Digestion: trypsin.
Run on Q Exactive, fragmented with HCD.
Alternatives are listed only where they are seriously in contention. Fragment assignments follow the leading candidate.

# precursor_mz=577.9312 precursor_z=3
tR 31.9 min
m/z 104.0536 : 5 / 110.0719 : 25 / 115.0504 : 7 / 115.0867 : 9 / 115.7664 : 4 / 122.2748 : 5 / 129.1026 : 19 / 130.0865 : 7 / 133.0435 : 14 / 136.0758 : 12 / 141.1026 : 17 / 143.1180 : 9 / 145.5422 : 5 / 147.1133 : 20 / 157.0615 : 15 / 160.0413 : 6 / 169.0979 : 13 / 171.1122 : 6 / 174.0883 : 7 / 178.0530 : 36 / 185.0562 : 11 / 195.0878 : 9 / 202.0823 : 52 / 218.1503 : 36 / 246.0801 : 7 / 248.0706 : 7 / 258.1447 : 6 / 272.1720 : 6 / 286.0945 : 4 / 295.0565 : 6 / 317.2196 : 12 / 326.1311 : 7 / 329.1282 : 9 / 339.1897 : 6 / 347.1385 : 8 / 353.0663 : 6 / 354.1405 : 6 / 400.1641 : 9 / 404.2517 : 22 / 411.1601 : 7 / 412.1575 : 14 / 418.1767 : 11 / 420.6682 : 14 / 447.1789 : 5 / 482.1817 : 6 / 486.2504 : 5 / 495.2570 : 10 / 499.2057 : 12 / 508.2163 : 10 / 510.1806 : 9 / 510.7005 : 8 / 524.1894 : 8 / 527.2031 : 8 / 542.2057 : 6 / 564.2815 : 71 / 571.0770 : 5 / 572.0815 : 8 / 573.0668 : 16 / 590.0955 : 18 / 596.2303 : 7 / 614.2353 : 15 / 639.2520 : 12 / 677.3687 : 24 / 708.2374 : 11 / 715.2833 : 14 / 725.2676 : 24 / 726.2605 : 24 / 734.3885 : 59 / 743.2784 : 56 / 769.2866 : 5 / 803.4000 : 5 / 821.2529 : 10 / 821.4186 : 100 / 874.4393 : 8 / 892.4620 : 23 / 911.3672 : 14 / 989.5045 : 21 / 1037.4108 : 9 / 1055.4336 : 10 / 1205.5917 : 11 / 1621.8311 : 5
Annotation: 147.11: y1, 218.15: y2, 317.22: y3, 404.25: y4, 564.28: y5, 677.37: y6, 339.19: y6^2+, 734.39: y7, 821.42: y8, 892.46: y9, 989.50: y10, 495.26: y10^2+, 1205.59: y12, 202.08: b2, 527.20: b5, 614.24: b6, 743.28: b7, 420.67: b8^2+, 911.37: b9, 1055.43: b11, 129.10: y1-H2O, 130.09: y1-NH3, 803.40: y8-H2O, 874.44: y9-H2O, 486.25: y10-H2O^2+, 185.06: b2-NH3, 510.18: b5-NH3, 596.23: b6-H2O, 725.27: b7-H2O, 726.26: b7-NH3, 412.16: b8-NH3^2+, 447.18: b9-H2O^2+, 1037.41: b11-H2O, 174.09: a2, 499.21: a5, 715.28: a7, 141.10: int PA-CO, 143.12: int GL-CO, 169.10: int PA, 171.11: int GL, 195.09: int GH, 248.07: int C(+57.02)S, 258.14: int SGL, 326.13: int MGH, 329.13: int C(+57.02)SV-H2O, 347.14: int C(+57.02)SV, 354.14: int HSE, 411.16: int GHSE, 418.18: int SGLC(+57.02), 104.05: imm M, 110.07: imm H, 133.04: imm C(cam)
Candidate peptides:
* SNMGHSEPASGLC(+57.02)SVAK (99%)
Molecular formula: C69H114N22O26S2
Monoisotopic mass: 1730.7716 Da
Mass error: +0.1 ppm
Intensity explained: 78%
Order not shown by the fragments: S1-N2, M3-H5